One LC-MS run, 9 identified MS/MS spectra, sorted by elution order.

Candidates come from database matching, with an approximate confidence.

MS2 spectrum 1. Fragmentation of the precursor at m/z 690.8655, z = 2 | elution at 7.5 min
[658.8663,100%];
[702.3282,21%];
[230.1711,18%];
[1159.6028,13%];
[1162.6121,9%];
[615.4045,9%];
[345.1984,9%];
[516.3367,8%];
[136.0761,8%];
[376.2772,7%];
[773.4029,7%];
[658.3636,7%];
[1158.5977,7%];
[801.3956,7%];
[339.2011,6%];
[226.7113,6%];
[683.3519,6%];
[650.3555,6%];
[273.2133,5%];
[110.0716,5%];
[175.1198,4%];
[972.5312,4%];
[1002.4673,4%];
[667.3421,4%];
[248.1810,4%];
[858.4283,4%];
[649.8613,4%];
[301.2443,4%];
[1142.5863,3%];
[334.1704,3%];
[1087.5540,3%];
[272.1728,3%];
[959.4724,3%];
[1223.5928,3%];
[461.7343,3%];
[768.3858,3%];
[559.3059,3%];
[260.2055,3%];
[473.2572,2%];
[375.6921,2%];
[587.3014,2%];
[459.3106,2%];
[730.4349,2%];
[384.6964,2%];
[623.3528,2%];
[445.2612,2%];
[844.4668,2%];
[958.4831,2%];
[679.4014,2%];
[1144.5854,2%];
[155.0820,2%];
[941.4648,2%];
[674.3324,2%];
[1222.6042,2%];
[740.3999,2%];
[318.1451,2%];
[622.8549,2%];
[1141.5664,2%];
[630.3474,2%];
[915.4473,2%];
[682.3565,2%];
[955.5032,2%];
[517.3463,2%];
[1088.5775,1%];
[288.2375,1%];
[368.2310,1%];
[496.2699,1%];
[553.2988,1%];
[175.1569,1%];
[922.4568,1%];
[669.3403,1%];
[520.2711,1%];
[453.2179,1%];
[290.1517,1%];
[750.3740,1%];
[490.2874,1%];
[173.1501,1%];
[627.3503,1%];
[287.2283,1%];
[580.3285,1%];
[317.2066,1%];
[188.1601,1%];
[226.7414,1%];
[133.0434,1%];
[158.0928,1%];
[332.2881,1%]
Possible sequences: {"[+229.1629]-DQNDVGM[+15.9949]K[+229.1629]": "strong"}
Chemical formula: C51[13C]8H99N13[15N]2O20S | Precursor mass error: +3.2 ppm
Annotated peaks:
- 230.1711: cleaved tag
- 317.2066: a1
- 345.1984: b1
- 376.2772: y1
- 445.2612: a2
- 459.3106: y2-CH4SO
- 473.2572: b2
- 516.3367: y3-CH4SO
- 517.3463: y3-CH4SO isotope
- 559.3059: a3
- 587.3014: b3
- 615.4045: y4-CH4SO
- 658.8663: p-CH4SO^2+
- 674.3324: a4
- 679.4014: y4
- 682.3565: p-NH3^2+
- 702.3282: b4
- 730.4349: y5-CH4SO
- 773.4029: a5
- 801.3956: b5
- 844.4668: y6-CH4SO
- 941.4648: b7-CH4SO
- 972.5312: y7-CH4SO

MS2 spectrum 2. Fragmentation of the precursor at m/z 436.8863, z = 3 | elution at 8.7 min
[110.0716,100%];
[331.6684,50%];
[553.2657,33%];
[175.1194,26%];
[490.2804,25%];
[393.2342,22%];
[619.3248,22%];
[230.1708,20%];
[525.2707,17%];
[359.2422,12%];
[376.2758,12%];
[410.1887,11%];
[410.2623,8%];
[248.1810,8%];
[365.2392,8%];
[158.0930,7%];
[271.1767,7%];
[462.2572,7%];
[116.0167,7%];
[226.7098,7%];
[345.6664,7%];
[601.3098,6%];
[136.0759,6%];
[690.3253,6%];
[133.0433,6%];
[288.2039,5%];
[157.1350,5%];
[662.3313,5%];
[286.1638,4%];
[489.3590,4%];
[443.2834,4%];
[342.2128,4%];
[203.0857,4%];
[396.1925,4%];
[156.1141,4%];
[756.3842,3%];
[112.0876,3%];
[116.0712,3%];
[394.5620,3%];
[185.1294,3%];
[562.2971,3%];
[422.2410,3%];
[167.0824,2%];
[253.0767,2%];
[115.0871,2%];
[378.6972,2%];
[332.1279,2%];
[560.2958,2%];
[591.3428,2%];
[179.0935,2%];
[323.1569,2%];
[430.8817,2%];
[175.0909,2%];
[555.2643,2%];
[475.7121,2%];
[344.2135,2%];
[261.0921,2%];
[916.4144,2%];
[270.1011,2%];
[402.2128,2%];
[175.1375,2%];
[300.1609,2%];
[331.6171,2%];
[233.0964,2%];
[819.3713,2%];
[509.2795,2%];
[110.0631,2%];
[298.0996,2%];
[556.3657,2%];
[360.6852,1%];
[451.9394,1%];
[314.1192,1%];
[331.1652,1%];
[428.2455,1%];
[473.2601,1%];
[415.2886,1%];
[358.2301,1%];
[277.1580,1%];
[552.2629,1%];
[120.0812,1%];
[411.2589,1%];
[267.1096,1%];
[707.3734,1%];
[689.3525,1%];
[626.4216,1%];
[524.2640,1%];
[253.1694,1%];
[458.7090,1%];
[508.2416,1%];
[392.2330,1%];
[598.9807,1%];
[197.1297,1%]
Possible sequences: {"[+229.1629]-YC[+57.0215]HEMALR": "strong"}
Chemical formula: C53[13C]4H90N15[15N]O15S2 | Precursor mass error: +4.1 ppm
Annotated peaks:
- 110.0716: imm H
- 112.0876: imm R-NH3
- 133.0433: imm C(cam)
- 136.0759: imm Y
- 157.1350: int(AL-CO)
- 158.0930: y1-NH3
- 175.0909: int(MA-CO)
- 175.1194: y1
- 185.1294: int(AL)
- 203.0857: int(MA)
- 230.1708: cleaved tag
- 233.0964: int(EM-CO)
- 261.0921: int(EM)
- 267.1096: int(HE)
- 270.1011: int(C[+57.0215]H-CO)
- 271.1767: y2-NH3
- 288.2039: y2
- 298.0996: int(C[+57.0215]H)
- 314.1192: int(EMA-H2O)
- 332.1279: int(EMA)
- 342.2128: y3-NH3
- 345.6664: b3^2+
- 359.2422: y3
- 365.2392: a1
- 378.6972: y6^2+
- 393.2342: b1
- 410.1887: b4^2+
- 430.8817: p-H2O^3+
- 458.7090: y7^2+
- 473.2601: y4-NH3
- 475.7121: b5^2+
- 490.2804: y4
- 525.2707: a2
- 553.2657: b2
- 601.3098: y5-H2O
- 619.3248: y5
- 662.3313: a3
- 690.3253: b3
- 756.3842: y6
- 819.3713: b4
- 916.4144: y7

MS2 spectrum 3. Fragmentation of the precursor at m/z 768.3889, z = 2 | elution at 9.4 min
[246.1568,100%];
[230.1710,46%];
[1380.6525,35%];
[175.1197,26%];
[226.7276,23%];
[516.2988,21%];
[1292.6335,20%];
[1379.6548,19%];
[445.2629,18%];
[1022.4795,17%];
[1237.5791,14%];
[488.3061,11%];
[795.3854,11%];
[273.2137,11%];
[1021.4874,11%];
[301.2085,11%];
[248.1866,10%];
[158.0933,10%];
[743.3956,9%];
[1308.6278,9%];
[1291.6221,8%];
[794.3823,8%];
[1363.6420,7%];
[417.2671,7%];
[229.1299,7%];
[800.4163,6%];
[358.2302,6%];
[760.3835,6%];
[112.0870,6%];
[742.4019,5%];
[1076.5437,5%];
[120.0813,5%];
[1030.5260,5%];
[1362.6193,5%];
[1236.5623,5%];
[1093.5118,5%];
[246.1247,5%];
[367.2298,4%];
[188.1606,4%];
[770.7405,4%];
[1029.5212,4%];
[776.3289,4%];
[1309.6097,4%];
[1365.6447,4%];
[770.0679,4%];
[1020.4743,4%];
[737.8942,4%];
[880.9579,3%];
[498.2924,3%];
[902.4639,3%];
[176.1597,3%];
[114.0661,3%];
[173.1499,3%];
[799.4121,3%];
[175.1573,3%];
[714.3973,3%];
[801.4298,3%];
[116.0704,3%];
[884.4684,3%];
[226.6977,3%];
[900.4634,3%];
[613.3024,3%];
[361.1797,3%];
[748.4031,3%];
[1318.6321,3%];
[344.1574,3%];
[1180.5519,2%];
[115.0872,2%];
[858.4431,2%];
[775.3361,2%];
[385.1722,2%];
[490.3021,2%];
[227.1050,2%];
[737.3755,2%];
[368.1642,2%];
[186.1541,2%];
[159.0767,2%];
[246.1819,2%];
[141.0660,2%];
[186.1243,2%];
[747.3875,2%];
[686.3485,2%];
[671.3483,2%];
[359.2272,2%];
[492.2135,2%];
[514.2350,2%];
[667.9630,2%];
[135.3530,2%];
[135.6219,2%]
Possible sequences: {"[+229.1629]-AGSAPEGTQFDAR": "strong"}
Chemical formula: C62[13C]4H103N18[15N]O23 | Precursor mass error: +3.5 ppm
Annotated peaks:
- 112.0870: imm R-NH3
- 120.0813: imm F
- 158.0933: y1-NH3
- 175.1197: y1
- 229.1299: y2-NH3
- 230.1710: cleaved tag
- 246.1568: y2
- 273.2137: a1
- 301.2085: b1
- 344.1574: y3-NH3
- 358.2302: b2
- 359.2272: b2 isotope
- 361.1797: y3
- 385.1722: int(SAPE)
- 417.2671: a3
- 445.2629: b3
- 488.3061: a4
- 492.2135: int(TQFD)
- 498.2924: b4-H2O
- 516.2988: b4
- 714.3973: a6
- 742.4019: b6
- 794.3823: y7
- 799.4121: b7
- 900.4634: b8
- 1020.4743: y9

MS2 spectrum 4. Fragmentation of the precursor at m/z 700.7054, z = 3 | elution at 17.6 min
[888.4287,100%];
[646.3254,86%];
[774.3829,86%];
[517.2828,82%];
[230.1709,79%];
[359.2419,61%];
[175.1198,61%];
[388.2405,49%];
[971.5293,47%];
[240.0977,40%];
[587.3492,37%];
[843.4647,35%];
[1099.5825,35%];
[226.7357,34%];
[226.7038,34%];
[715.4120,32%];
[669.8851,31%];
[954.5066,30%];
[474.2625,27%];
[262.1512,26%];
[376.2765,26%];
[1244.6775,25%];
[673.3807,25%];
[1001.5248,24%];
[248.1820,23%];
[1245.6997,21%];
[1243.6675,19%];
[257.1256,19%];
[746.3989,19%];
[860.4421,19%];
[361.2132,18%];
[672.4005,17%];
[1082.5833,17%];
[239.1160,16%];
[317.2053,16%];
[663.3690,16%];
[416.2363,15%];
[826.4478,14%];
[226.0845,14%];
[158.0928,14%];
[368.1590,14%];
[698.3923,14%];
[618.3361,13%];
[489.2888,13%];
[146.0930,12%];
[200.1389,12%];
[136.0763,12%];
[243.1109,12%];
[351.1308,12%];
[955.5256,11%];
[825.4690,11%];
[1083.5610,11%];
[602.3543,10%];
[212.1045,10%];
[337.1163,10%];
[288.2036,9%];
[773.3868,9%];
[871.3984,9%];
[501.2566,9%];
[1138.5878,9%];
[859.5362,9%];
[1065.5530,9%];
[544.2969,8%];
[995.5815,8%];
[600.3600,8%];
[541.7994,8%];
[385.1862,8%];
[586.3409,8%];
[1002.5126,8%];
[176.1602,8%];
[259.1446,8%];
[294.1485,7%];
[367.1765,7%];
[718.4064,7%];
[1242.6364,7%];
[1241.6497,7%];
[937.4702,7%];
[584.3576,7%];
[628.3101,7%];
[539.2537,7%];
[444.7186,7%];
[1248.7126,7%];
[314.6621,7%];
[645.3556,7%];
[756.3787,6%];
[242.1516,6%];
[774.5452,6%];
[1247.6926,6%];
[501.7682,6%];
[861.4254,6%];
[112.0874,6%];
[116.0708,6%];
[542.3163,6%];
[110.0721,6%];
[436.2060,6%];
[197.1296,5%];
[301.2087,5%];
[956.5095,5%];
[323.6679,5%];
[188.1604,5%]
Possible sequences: {"[+229.1629]-SAEEQNLQQQQLDALR": "very strong"}
Chemical formula: C84[13C]4H147N26[15N]O32 | Precursor mass error: +6.4 ppm
Annotated peaks:
- 112.0874: imm R-NH3
- 158.0928: y1-NH3
- 175.1198: y1
- 230.1709: cleaved tag
- 242.1516: int(LQ)
- 243.1109: int(QN)
- 257.1256: int(QQ)
- 288.2036: y2
- 317.2053: b1
- 359.2419: y3
- 385.1862: int(QQQ)
- 388.2405: b2
- 474.2625: y4
- 489.2888: a3
- 517.2828: b3
- 587.3492: y5
- 618.3361: a4
- 628.3101: b4-H2O
- 646.3254: b4
- 698.3923: y6-NH3
- 715.4120: y6
- 746.3989: a5
- 756.3787: b5-H2O
- 774.3829: b5
- 825.4690: y7-H2O
- 826.4478: y7-NH3
- 843.4647: y7
- 860.4421: a6
- 871.3984: b6-NH3
- 888.4287: b6
- 954.5066: y8-NH3
- 955.5256: y8-NH3 isotope
- 971.5293: y8
- 1001.5248: b7
- 1002.5126: b7 isotope
- 1099.5825: y9

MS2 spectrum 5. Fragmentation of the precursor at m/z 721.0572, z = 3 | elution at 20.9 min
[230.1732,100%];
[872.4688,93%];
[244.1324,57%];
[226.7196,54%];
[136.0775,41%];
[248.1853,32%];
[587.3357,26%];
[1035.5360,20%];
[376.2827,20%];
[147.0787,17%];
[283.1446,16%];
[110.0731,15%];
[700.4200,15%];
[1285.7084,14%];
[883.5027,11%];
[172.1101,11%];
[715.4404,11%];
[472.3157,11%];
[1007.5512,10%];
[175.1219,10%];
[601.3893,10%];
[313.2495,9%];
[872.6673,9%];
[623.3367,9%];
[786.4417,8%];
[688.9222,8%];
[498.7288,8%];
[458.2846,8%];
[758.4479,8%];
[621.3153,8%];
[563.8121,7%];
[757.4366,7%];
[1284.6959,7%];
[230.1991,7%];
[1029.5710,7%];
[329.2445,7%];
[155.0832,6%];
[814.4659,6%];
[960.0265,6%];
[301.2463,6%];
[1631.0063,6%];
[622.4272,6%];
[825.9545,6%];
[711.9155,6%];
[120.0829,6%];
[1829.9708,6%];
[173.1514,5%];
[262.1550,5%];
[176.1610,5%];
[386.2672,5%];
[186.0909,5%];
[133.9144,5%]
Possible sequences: {"[+229.1629]-VEELGDYPGQENK[+229.1629]PQ": "very strong"}
Chemical formula: C89[13C]8H151N21[15N]2O32 | Precursor mass error: +18.2 ppm
Annotated peaks:
- 136.0775: imm Y
- 147.0787: y1
- 155.0832: int(PG)
- 186.0909: int(GQ)
- 230.1732: cleaved tag
- 244.1324: y2
- 283.1446: int(PGQ)
- 301.2463: a1
- 329.2445: b1
- 458.2846: b2
- 472.3157: int(NK[+229.1629])
- 563.8121: y8^2+
- 587.3357: b3
- 601.3893: y3
- 700.4200: b4
- 715.4404: y4
- 757.4366: b5
- 872.4688: b6
- 883.5027: int(PGQENK[+229.1629])
- 1007.5512: a7
- 1029.5710: y7
- 1035.5360: b7

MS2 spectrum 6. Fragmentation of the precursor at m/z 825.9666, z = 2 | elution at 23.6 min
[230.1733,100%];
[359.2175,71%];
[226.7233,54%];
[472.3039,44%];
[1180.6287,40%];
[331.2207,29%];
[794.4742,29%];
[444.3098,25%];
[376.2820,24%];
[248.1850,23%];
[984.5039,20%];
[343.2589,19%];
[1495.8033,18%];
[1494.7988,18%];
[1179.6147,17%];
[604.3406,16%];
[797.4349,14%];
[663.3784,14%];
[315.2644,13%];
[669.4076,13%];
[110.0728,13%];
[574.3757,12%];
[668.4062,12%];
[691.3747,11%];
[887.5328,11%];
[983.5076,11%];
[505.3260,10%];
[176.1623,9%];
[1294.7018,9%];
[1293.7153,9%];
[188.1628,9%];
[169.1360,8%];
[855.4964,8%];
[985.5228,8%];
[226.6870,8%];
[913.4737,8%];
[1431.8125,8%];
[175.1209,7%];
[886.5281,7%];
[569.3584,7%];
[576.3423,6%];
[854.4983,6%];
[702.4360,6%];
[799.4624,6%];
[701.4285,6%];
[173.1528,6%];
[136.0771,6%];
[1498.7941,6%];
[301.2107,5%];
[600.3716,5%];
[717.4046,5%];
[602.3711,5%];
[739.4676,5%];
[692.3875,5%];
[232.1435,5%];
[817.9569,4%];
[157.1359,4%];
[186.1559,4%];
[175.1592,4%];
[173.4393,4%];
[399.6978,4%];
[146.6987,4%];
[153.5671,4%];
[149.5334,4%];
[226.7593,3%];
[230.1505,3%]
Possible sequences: {"[+229.1629]-ELPVADEYEK[+229.1629]": "very strong"}
Chemical formula: C69[13C]8H121N13[15N]2O24 | Precursor mass error: +16.3 ppm
Annotated peaks:
- 136.0771: imm Y
- 230.1733: cleaved tag
- 331.2207: a1
- 359.2175: b1
- 376.2820: y1
- 444.3098: a2
- 472.3039: b2
- 505.3260: y2
- 569.3584: b3
- 739.4676: b5
- 797.4349: y4
- 854.4983: b6
- 1179.6147: y8

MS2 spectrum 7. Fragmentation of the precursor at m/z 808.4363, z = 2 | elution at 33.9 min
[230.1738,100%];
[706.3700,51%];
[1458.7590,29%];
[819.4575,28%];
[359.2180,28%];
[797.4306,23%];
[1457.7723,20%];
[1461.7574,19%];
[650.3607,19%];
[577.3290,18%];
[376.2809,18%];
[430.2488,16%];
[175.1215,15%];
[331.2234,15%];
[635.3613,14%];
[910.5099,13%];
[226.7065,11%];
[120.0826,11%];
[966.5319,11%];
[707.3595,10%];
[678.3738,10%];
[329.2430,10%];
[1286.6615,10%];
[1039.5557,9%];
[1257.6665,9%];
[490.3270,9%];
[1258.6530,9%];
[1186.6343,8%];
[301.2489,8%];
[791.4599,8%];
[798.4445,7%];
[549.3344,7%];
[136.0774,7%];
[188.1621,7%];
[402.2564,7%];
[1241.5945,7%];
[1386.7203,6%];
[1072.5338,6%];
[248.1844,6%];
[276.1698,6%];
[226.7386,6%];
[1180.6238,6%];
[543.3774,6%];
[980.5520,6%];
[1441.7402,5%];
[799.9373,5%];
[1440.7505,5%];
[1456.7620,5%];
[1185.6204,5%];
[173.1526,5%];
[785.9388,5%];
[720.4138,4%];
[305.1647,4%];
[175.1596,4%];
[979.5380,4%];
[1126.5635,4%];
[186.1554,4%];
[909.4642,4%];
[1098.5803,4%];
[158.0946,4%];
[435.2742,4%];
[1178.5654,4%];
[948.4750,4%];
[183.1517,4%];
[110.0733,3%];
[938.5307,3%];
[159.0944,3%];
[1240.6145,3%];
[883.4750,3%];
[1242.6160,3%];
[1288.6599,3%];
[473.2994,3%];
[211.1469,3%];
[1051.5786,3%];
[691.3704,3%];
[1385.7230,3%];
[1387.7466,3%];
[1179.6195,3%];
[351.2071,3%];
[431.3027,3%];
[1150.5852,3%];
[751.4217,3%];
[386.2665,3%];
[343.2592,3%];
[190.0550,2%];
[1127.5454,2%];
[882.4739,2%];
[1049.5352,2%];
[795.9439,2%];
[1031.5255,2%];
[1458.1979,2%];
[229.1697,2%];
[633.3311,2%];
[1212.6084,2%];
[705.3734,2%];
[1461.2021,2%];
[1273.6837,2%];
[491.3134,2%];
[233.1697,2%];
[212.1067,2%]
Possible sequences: {"[+229.1629]-EAFEIFC[+57.0215]NK[+229.1629]": "very strong"}
Chemical formula: C68[13C]8H116N14[15N]2O20S | Precursor mass error: +6.1 ppm
Annotated peaks:
- 120.0826: imm F
- 230.1738: cleaved tag
- 331.2234: a1
- 359.2180: b1
- 376.2809: y1
- 402.2564: a2
- 473.2994: y2-NH3
- 490.3270: y2
- 549.3344: a3
- 577.3290: b3
- 633.3311: y3-NH3
- 650.3607: y3
- 678.3738: a4
- 706.3700: b4
- 791.4599: a5
- 797.4306: y4
- 798.4445: y4 isotope
- 799.9373: p-NH3^2+
- 819.4575: b5
- 910.5099: y5
- 938.5307: a6
- 966.5319: b6
- 1039.5557: y6
- 1098.5803: a7
- 1126.5635: b7
- 1186.6343: y7
- 1212.6084: a8
- 1240.6145: b8
- 1257.6665: y8
- 1258.6530: y8 isotope
Probable co-eluting peptide: [+229.1629]-VTLYGTDAEIFR (2+), giving y1 175.1215, y3 435.2742, b3 543.3774, y5 635.3613, b7 979.5380, b9 1179.6195

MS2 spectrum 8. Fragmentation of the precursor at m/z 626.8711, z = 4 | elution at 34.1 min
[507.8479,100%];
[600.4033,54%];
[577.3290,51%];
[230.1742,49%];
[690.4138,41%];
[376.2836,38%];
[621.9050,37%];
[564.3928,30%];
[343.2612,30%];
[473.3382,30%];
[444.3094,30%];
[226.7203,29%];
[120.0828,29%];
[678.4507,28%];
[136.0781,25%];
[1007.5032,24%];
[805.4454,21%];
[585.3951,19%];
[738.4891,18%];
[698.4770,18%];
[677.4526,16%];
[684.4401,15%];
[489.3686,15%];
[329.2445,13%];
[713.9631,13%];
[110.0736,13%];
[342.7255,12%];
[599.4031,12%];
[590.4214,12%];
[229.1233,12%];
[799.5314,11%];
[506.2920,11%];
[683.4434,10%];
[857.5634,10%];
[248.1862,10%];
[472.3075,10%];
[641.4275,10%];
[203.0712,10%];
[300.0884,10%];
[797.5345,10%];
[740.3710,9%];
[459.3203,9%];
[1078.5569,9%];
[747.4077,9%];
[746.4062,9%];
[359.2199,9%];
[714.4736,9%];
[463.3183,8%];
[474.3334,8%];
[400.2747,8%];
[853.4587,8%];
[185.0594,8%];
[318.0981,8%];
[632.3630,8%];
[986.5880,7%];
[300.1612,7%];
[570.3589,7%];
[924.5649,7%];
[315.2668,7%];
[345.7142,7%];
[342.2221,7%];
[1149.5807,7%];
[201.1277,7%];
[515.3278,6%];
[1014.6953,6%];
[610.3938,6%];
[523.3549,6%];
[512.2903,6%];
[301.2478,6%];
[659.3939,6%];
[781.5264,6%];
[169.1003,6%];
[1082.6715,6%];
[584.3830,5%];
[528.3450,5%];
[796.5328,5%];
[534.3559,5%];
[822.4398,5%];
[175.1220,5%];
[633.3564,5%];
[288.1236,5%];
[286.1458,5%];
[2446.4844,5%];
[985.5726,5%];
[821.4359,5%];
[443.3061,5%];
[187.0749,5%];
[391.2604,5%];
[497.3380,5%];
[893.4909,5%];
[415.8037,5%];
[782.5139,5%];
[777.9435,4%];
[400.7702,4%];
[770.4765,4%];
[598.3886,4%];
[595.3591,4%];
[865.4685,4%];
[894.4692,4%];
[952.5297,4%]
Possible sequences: {"[+229.1629]-EFAIDSDAALDLPSK[+229.1629]PK[+229.1629]": "very strong"}
Chemical formula: C105[13C]12H189N22[15N]3O34 | Precursor mass error: +16.4 ppm
Annotated peaks:
- 120.0828: imm F
- 230.1742: cleaved tag
- 300.0884: int(DSD-H2O)
- 300.1612: int(AID)
- 318.0981: int(DSD)
- 359.2199: b1
- 376.2836: y1
- 415.8037: y3^2+
- 459.3203: y4^2+
- 473.3382: y2
- 474.3334: y2 isotope
- 506.2920: b2
- 507.8479: y5^2+
- 564.3928: y6^2+
- 577.3290: b3
- 621.9050: y7^2+
- 678.4507: y8^2+
- 690.4138: b4
- 713.9631: y9^2+
- 714.4736: y9^2+ isotope
- 805.4454: b5
- 1007.5032: b7
- 1014.6953: y5
- 1078.5569: b8
- 1149.5807: b9

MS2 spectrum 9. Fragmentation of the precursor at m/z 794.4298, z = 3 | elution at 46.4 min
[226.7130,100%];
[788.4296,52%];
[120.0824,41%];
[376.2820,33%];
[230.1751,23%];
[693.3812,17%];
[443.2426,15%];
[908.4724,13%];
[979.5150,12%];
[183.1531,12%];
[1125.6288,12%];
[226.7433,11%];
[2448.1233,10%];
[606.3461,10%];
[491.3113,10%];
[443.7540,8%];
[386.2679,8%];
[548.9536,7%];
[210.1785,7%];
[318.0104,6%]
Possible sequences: {"[+229.1629]-GVTWDPIGSFIASQSDDK[+229.1629]": "strong"}
Chemical formula: C101[13C]8H167N23[15N]2O34 | Precursor mass error: +15.1 ppm
Annotated peaks:
- 120.0824: imm F
- 230.1751: cleaved tag
- 376.2820: y1
- 386.2679: b2
- 491.3113: y2
- 606.3461: y3
- 693.3812: y4
- 788.4296: b5
- 908.4724: y6
- 979.5150: y7

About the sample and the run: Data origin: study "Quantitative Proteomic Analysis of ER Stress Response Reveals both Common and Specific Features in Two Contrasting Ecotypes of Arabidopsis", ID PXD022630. Organism(s): Arabidopsis thaliana. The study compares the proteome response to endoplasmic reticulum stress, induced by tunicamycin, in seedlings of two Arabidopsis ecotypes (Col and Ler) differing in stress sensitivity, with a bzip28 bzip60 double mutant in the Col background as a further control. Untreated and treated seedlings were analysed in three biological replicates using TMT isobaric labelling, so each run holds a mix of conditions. Experimental condition: material: whole seedlings. Proteolytic enzyme: trypsin. Instrument used: Q Exactive. Fragmentation used: HCD.